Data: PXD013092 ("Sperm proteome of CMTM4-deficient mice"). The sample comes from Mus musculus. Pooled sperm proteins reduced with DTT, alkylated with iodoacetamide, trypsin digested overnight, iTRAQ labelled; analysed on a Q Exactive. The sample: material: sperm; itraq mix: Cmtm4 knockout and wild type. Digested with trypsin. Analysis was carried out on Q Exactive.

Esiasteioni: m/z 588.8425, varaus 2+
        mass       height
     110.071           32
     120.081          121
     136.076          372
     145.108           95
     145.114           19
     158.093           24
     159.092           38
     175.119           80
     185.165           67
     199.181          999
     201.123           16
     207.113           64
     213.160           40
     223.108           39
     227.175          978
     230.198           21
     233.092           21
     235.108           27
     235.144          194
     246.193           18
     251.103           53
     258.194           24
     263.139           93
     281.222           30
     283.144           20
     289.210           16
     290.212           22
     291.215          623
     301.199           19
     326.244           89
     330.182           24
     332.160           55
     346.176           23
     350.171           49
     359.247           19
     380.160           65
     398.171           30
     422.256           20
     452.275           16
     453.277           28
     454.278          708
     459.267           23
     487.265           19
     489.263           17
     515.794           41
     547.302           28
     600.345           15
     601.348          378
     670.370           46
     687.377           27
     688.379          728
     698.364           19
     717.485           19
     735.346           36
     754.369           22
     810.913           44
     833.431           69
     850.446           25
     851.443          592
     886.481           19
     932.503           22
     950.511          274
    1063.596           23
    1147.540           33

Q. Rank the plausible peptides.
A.
1. LLVYSFYK(itraq4), probability 0.99

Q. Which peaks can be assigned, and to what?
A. 120.081 -> imm(F); 136.076 -> imm(Y); 145.108 -> cleaved tag; 185.165 -> int. LV-CO; 199.181 -> a2; 207.113 -> int. SF-CO; 213.160 -> int. LV; 223.108 -> int. YS-CO; 227.175 -> b2; 233.092 -> int. YS-H2O; 235.108 -> int. SF; 235.144 -> int. VY-CO; 251.103 -> int. YS; 263.139 -> int. VY; 291.215 -> y1; 326.244 -> b3; 332.160 -> int. VYS-H2O; 350.171 -> int. VYS; 380.160 -> int. YSF-H2O; 398.171 -> int. YSF; 454.278 -> y2; 601.348 -> y3; 670.370 -> y4-H2O; 688.379 -> y4; 833.431 -> y5-H2O; 851.443 -> y5; 932.503 -> y6-H2O; 950.511 -> y6; 1063.596 -> y7